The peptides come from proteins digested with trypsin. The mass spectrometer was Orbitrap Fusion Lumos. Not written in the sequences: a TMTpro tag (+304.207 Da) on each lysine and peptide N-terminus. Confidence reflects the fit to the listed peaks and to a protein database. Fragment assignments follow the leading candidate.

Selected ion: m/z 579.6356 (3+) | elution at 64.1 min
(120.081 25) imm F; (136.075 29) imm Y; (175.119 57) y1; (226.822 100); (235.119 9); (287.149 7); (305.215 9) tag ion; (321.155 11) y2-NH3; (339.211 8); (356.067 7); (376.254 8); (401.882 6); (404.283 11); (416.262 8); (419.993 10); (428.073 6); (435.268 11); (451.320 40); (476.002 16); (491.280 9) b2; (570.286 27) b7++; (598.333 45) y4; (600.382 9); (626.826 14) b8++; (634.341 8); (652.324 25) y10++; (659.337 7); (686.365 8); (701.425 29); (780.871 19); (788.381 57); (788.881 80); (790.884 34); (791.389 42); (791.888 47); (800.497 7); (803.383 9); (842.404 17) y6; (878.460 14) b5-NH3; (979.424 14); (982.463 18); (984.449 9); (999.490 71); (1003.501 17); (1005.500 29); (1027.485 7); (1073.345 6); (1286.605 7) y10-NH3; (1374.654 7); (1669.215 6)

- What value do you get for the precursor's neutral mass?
  1735.885 Da, found by subtracting 1.00728 from the m/z and multiplying the difference by 3.

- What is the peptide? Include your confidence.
  EGTFREDLFYR
Confidence: 99%
Alternatives: none in contention